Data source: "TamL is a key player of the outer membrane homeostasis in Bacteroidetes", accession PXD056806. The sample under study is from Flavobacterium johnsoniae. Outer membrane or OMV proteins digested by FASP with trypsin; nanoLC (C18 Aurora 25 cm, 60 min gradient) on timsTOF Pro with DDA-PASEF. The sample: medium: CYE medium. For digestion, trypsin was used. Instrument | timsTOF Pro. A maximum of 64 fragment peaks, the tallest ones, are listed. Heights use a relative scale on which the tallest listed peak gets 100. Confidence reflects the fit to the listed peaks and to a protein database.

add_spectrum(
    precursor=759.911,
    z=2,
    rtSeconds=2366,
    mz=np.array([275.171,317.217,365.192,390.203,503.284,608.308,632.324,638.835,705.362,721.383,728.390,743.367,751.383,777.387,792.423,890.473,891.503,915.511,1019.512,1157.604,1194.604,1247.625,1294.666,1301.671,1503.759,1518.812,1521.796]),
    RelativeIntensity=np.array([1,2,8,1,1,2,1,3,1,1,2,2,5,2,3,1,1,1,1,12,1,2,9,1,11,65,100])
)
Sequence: ARDLTGSVSSIDVAK, 60%
Assignments: 317.217: y3, 1301.671: b13, 751.383: parent-NH3^2+, 1518.812: parent